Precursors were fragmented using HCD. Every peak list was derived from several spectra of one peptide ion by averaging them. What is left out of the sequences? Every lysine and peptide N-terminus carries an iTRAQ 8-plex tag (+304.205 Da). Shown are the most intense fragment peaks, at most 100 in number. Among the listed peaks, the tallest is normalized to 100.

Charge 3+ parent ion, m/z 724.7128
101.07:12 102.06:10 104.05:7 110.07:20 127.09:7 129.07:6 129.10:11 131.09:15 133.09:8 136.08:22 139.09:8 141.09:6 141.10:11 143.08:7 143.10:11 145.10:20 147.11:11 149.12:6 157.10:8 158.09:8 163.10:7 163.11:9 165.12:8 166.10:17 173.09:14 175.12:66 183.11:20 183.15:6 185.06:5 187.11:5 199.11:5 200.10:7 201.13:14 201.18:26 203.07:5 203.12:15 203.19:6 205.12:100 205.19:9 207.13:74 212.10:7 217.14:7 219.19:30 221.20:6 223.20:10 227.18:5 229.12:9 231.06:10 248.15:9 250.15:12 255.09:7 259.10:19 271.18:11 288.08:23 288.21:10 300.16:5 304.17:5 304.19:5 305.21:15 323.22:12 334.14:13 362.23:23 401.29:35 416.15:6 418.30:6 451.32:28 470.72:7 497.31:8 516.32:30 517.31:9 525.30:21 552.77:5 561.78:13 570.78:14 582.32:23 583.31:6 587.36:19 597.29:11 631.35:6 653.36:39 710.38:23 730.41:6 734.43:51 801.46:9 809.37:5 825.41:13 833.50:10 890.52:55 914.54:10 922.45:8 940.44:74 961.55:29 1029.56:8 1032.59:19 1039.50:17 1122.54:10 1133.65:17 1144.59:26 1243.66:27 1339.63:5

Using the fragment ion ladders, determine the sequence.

From precursor m/z 724.7128 and charge 3+, the neutral mass comes to 2171.117 Da.

We read the y series from the C-terminus, starting from water plus a proton (19.018):
y1 175.12: +156.10 = R
y2 288.21: +113.09 = L/I
y3 401.29: +113.08 = L/I
y4 516.32: +115.03 = D
y5 587.36: +71.04 = A
y6 734.43: +147.07 = F
y7 833.50: +99.07 = V
y8 890.52: +57.02 = G
y9 961.55: +71.03 = A
y10 1032.59: +71.04 = A
y11 1133.65: +101.06 = T
From the end of the y ladder to the whole peptide (MH+): 1038.47 = a gap of unknown composition

b ions read from the N-terminal end; the starting point is a proton (1.007):
b1 362.23: +361.22 = G with the terminal +304.21
b2 525.30: +163.07 = Y
b3 582.32: +57.02 = G
b4 653.36: +71.04 = A
b5 710.38: +57.02 = G
b6 825.41: +115.03 = a mass that would fit D
b7 940.44: +115.03 = D
b8 1039.50: +99.06 = V
b(n) 1339.63: +300.13 = maybe H + Y, or N + W; order not shown

These singly charged ions give only part of the sequence: GYGAG<gap 115.03>DVTAAGVFADLLR. Leu and Ile weigh the same, so both are written L.

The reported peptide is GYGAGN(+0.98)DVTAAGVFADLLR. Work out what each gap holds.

The gap of 115.03 is N(+0.98), calculated 115.027.
The peptide's calculated mass is 2171.117 Da.

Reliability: 0.99
Interpreted peaks: 101.07: internal GA-CO, 129.07: internal GA, 129.10: internal GV-CO, 136.08: imm(Y), 143.08: internal AA, 145.10: internal TA-CO, 157.10: internal GV, 158.09: y1-NH3, 173.09: internal TA, 175.12: y1, 183.11: internal VT-H2O, 200.10: internal AAG, 201.13: internal VT, 203.07: internal N(+0.98)D-CO, 227.18: internal LL, 229.12: internal DL, 231.06: internal N(+0.98)D, 250.15: y4-NH3++, 271.18: y2-NH3, 288.08: internal GN(+0.98)D, 288.21: y2, 300.16: internal ADL, 304.17: internal GVF, 305.21: cleaved tag, 334.14: internal FAD, 362.23: b1, 401.29: y3, 497.31: a2, 516.32: y4, 525.30: b2, 582.32: b3, 583.31: b3 13C, 587.36: y5, 653.36: b4, 710.38: b5, 734.43: y6, 825.41: b6, 833.50: y7, 890.52: y8, 940.44: b7, 961.55: y9, 1032.59: y10, 1039.50: b8, 1122.54: b9-H2O, 1133.65: y11, 1339.63: b12